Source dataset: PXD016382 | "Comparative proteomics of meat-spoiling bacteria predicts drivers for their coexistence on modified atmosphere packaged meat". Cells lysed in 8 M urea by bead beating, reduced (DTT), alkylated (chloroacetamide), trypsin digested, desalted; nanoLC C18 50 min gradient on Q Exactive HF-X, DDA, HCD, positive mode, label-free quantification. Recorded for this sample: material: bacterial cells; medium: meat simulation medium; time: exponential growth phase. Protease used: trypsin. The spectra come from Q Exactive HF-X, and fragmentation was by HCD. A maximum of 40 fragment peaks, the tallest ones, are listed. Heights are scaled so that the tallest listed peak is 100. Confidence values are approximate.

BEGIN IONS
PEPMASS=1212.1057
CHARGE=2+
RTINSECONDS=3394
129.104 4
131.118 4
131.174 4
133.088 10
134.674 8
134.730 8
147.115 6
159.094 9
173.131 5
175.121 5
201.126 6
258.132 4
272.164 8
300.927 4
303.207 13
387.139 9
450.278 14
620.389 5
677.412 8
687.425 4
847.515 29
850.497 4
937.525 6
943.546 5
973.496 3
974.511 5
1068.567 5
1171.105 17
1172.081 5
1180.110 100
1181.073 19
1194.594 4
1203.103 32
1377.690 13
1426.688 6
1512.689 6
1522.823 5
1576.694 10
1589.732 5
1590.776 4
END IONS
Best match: EQM[Oxidation]APNVDRFEQDGLGGLFGVK
Estimated probability: 0.90
Other possibilities: -
Modifications: oxidation on M3; Theoretical neutral mass: 2422.1587 Da; Precursor mass error: +15.7 ppm; Explained intensity: 59%; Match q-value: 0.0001; Protein match: Peptidase M28 (CNY62_08980, A0A1D2K8P4); Location: 31-52; Taxon: Brochothrix thermosphacta
Peak annotations:
147.12  y1
303.21  y3
450.28  y4
620.39  y6
677.41  y7
847.52  y9
1522.82  y14
974.51  y18++
1576.69  b13
129.10  y1-H2O
387.14  b3-H2O
1512.69  b13-CH4SO
1180.11  precursor-CH4SO++
1203.10  precursor-H2O++